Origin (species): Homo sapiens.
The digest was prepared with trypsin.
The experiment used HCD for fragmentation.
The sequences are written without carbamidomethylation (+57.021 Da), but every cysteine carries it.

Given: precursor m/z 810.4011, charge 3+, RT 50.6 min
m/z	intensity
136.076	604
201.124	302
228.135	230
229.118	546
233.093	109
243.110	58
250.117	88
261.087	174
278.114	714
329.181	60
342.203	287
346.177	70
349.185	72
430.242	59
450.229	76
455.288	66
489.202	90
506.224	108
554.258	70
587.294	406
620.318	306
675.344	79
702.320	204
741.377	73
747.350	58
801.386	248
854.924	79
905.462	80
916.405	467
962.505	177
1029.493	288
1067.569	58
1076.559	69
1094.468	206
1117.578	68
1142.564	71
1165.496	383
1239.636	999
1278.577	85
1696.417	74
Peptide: YNLDLTN[+0.9840]LNQPLLDVDHTSSR [leaning]; alternatively YNLDLTNLN[+0.9840]QPLLDVDHTSSR [doubtful]; alternatively YNLDLTNLNQPLLDVDHTSSR as its M+1 isotope [doubtful]; alternatively YNLDLTNLNQ[+0.9840]PLLDVDHTSSR [doubtful]
From protein: Endoribonuclease Dicer (DICER1, Q9UPY3)
Neutral mass: 2428.181 Da
Matched peaks (top candidate): 136.076: Y immonium, 201.124: internal LD-CO, 228.135: internal NL, 229.118: internal LD, 243.110: internal NQ, 250.117: a2, 261.087: b2-NH3, 278.114: b2, 342.203: internal LDL, 349.185: y3, 450.229: y4, 489.202: b4-NH3, 506.224: b4, 587.294: y5, 620.318: y11(2+), 675.344: y12-H2O(2+), 702.320: y6, 741.377: y13(2+), 801.386: y7, 916.405: y8, 962.505: y17(2+), 1029.493: y9, 1076.559: y19(2+), 1142.564: y10, 1239.636: y11